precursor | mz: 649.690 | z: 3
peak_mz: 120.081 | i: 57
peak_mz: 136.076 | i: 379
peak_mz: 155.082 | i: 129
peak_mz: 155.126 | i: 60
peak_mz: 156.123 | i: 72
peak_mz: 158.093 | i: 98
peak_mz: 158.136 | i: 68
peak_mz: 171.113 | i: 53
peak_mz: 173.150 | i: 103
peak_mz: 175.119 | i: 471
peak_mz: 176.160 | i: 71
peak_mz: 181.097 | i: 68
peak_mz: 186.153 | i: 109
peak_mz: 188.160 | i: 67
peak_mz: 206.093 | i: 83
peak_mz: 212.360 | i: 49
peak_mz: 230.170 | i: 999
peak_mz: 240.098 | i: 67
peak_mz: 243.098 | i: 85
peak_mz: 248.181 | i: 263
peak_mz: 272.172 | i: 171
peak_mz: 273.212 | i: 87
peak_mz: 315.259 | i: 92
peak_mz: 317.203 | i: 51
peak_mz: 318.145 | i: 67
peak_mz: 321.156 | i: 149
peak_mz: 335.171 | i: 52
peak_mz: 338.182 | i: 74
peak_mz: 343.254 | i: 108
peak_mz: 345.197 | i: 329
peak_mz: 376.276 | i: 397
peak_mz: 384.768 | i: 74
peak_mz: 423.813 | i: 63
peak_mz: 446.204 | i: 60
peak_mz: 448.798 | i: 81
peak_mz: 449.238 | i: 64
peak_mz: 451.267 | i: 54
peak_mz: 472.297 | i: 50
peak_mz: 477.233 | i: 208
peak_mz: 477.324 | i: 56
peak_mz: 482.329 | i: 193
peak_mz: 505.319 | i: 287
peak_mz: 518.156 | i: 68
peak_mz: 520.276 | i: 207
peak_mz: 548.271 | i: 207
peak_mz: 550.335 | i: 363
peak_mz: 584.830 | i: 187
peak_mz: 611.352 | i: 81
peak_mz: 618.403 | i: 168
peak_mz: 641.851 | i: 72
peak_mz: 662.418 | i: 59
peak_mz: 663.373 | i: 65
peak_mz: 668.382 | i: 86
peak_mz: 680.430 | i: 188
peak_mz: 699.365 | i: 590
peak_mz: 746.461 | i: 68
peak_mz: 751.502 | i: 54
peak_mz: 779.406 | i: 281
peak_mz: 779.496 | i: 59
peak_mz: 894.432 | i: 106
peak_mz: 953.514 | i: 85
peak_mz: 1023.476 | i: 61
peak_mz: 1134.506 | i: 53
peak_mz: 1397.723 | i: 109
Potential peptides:
1) [TMT6plex]-IRPTVQEDGGDVIYR [confident, 99%]
Elemental formula: C82[13C]4H140N23[15N]O27
Monoisotopic mass: 1946.0424 Da
Matched intensity: 50%
Species: Mus musculus
Fragment annotation:
- 175.119: y(1)
- 338.182: y(2)
- 451.267: y(3)
- 550.335: y(4)
- 779.406: y(7)
- 894.432: y(8)
- 1023.476: y(9)
- 343.254: b(1)
- 584.830: b(8)(2+)
- 641.851: b(10)(2+)
- 1397.723: b(11)
- 699.365: b(11)(2+)
- 158.093: y(1)-NH3
- 321.156: y(2)-NH3
- 1134.506: y(10)-NH3
- 482.329: b(2)-NH3
- 680.430: b(4)-NH3
- 779.496: b(5)-NH3
- 315.259: a(1)
- 136.076: imm(Y)
- 230.170: whole tag

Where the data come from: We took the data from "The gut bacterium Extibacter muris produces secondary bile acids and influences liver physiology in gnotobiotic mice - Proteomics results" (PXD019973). The sample derives from Mus musculus. Experimental condition: material: liver. Digestion: trypsin. The instrument in this experiment was Q Exactive HF.